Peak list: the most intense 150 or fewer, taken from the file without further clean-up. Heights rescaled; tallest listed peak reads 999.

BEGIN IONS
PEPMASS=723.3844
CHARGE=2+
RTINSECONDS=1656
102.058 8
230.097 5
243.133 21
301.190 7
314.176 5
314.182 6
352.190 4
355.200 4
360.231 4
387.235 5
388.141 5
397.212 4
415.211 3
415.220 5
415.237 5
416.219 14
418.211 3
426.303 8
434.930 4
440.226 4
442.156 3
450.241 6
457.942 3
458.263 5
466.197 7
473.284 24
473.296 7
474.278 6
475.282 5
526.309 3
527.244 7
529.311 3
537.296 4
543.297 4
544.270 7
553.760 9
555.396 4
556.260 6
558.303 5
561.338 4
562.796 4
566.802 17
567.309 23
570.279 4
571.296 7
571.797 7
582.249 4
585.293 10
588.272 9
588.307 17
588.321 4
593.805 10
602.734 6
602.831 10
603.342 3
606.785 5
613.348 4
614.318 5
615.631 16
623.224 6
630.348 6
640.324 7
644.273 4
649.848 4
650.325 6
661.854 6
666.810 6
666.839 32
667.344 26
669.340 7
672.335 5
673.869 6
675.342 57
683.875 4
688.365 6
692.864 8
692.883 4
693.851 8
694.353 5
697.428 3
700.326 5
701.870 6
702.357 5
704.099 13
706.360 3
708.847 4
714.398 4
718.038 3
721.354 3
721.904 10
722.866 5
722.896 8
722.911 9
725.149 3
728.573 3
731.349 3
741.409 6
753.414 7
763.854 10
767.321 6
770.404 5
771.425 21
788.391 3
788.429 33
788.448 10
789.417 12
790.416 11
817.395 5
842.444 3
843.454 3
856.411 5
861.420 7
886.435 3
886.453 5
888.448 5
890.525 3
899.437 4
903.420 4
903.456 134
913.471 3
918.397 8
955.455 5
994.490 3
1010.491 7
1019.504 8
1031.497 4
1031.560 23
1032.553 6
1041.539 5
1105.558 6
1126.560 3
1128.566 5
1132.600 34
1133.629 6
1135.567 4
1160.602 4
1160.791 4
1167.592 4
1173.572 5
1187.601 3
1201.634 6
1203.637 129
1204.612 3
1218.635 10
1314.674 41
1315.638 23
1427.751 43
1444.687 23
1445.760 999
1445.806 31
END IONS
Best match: LEATKDISN(deam)NALR
Probability correct: 0.95
Competing matches: none in contention
Elemental formula: C60H104N18O23 | Calculated mass: 1444.7522 Da | Precursor mass error: +1.4 ppm | Backbone bonds with an ion: 10 of 12 | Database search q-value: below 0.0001 | From protein: Streptolysin O (D1632_04105, A0A3M7LGB3) | Stretches of unproven order: A11-R13
Fragment matches:
473.28 y4
588.31 y5 +N(deam)
675.34 y6 +S
788.43 y7 +I
903.46 y8 +D
1031.56 y9 +K
1132.60 y10 +T
566.80 y10^2+
1203.64 y11 +A
666.84 y12^2+ +E
243.13 b2 +LE
314.18 b3 +A
415.22 b4 +T
771.43 b7 +KDI
544.27 b10^2+ +SN(deam)N
886.44 y8-NH3
593.81 y11-NH3^2+
1314.67 y12-H2O
1315.64 y12-NH3
397.21 b4-H2O
640.32 b6-H2O
753.41 b7-H2O
1445.76 parent
458.26 internal TKDI
567.31 y10^2+ iso1
667.34 y12^2+ iso1

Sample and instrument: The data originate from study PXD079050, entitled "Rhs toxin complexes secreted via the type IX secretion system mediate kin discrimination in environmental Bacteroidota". Organism of origin: Chryseobacterium nematophagum. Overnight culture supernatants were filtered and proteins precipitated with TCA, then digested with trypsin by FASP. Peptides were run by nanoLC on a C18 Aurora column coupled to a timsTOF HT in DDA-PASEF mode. Conditions of this sample: material: culture supernatant (secreted proteins); genotype: wild type; time: overnight culture; extract: TCA precipitation. enzyme=trypsin. Run on timsTOF HT.